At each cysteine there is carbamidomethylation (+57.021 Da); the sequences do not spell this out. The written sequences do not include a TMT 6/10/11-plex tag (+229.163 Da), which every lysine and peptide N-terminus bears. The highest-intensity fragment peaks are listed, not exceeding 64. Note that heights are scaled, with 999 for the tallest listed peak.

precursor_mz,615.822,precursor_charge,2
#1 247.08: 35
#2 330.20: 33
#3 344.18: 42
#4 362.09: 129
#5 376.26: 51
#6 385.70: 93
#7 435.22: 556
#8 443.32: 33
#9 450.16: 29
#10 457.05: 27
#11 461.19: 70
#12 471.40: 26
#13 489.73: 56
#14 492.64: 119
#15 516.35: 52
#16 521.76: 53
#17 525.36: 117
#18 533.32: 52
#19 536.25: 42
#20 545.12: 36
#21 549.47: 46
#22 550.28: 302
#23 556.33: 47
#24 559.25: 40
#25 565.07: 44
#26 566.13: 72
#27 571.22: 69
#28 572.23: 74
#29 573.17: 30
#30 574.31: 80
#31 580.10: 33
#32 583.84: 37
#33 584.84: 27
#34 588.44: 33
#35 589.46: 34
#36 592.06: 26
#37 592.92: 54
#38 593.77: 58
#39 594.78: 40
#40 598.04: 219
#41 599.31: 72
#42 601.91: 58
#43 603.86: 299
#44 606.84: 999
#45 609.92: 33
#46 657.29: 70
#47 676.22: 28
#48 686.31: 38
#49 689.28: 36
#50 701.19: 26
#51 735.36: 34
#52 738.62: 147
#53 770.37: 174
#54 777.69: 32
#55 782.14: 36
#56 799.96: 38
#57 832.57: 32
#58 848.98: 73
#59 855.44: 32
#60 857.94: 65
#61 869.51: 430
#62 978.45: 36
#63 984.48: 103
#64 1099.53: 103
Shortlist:
#1 SPNELVDDL: 0.99
Modified residues: only the fixed ones | Share of listed intensity explained: 38% | Source protein: NSFL1 cofactor p47 (Nsfl1c, O35987) | Residues: 114-122
Peaks accounted for:
#1 247.08: 35 = y2
#2 330.20: 33 = ?
#3 344.18: 42 = y3-H2O
#4 362.09: 129 = y3
#5 376.26: 51 = ?
#6 385.70: 93 = ?
#7 435.22: 556 = ?
#8 443.32: 33 = ?
#9 450.16: 29 = ?
#10 457.05: 27 = ?
#11 461.19: 70 = y4
#12 471.40: 26 = ?
#13 489.73: 56 = ?
#14 492.64: 119 = ?
#15 516.35: 52 = ?
#16 521.76: 53 = ?
#17 525.36: 117 = ?
#18 533.32: 52 = ?
#19 536.25: 42 = ?
#20 545.12: 36 = ?
#21 549.47: 46 = ?
#22 550.28: 302 = ?
#23 556.33: 47 = y5-H2O
#24 559.25: 40 = ?
#25 565.07: 44 = ?
#26 566.13: 72 = ?
#27 571.22: 69 = ?
#28 572.23: 74 = ?
#29 573.17: 30 = ?
#30 574.31: 80 = y5
#31 580.10: 33 = ?
#32 583.84: 37 = ?
#33 584.84: 27 = ?
#34 588.44: 33 = ?
#35 589.46: 34 = ?
#36 592.06: 26 = ?
#37 592.92: 54 = ?
#38 593.77: 58 = ?
#39 594.78: 40 = ?
#40 598.04: 219 = ?
#41 599.31: 72 = ?
#42 601.91: 58 = ?
#43 603.86: 299 = ?
#44 606.84: 999 = precursor-H2O^2+
#45 609.92: 33 = ?
#46 657.29: 70 = b4
#47 676.22: 28 = ?
#48 686.31: 38 = ?
#49 689.28: 36 = ?
#50 701.19: 26 = ?
#51 735.36: 34 = ?
#52 738.62: 147 = ?
#53 770.37: 174 = b5
#54 777.69: 32 = ?
#55 782.14: 36 = ?
#56 799.96: 38 = ?
#57 832.57: 32 = ?
#58 848.98: 73 = ?
#59 855.44: 32 = ?
#60 857.94: 65 = ?
#61 869.51: 430 = b6
#62 978.45: 36 = ?
#63 984.48: 103 = b7
#64 1099.53: 103 = b8

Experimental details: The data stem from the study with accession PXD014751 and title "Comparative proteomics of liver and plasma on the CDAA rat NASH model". The sample is from Rattus norvegicus. Sample details: strain: Han Wistar (RjHan:WI); time: 12 weeks on diet; diet: CDAA and CSAA animals mixed in one TMT plex. The sample was digested using trypsin. Recorded with CID fragmentation (instrument: Orbitrap Fusion Lumos). Fragments were measured at unit resolution, so match them within 0.5 m/z.